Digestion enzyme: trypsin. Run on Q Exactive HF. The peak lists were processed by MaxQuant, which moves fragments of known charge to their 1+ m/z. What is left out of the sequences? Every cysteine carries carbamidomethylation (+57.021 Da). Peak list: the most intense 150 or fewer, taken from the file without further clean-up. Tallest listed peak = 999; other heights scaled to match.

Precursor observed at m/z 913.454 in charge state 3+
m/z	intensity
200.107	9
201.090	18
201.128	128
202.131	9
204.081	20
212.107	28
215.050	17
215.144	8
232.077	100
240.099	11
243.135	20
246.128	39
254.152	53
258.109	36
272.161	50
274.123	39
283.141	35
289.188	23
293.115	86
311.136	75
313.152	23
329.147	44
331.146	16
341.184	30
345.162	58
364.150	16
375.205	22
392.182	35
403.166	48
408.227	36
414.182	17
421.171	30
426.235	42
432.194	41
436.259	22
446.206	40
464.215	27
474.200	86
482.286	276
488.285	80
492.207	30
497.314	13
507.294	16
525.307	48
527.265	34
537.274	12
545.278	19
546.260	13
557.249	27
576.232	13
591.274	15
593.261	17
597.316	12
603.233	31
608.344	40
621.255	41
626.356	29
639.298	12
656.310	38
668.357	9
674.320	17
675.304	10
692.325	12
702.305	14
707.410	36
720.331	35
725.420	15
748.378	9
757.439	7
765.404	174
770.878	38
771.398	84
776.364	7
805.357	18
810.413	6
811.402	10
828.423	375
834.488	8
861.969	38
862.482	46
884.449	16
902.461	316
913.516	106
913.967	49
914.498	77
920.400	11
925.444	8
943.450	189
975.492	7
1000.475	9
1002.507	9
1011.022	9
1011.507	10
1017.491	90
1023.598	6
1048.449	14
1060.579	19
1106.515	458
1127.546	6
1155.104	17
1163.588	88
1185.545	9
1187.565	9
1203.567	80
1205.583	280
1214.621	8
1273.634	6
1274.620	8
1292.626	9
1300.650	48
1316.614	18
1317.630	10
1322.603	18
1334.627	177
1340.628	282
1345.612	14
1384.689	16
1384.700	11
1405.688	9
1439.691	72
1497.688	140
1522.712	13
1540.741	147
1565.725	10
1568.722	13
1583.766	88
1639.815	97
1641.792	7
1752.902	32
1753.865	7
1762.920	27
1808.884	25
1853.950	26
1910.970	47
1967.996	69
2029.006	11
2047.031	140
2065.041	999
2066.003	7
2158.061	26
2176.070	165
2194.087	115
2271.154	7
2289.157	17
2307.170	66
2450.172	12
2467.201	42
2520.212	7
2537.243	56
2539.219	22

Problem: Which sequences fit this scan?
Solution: TVACLEPGGTLVTVHWDHPADGHLR (very high, 99%)

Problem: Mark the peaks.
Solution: y19 2065.04 | y8 902.46 | y11 1340.63 | y4 482.29 | y7 765.40 | y20-H2O 2176.07 | y13 1540.74 | y19-H2O 2047.03 | y20 2194.09 | int. AC 232.08 | y14 1639.82 | y9 1017.49 | int. ACLE 474.20 | y10 1203.57 | y12 1439.69 | y18 1968.00 | y21 2307.17 | int. ACL 345.16 | b3-H2O 254.15 | b3 272.16 | int. CLE 403.17 | int. PGGTLV 525.31 | y17 1910.97 | y22 2467.20 | int. PGGTL 426.24 | b4 432.19 | int. CL-CO 246.13 | int. CL 274.12 | b6-H2O 656.31 | y13^2 770.88 | b5-H2O 527.27 | y15 1752.90 | y16 1853.95 | int. PGGT 313.15 | int. AC-CO 204.08 | int. LE 243.14 | b5 545.28 | y21-H2O 2289.16 | b6 674.32 | b4-H2O 414.18 | y8-H2O 884.45 | int. VAC 331.15 | int. HWDH 576.23 | y22-NH3 2450.17 | y5 597.32 | y14-H2O^2 811.40 | y7-NH3 748.38 | y6 668.36 | y23-H2O 2520.21 | y18-H2O^2 975.49

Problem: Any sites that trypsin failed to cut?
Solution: No, none.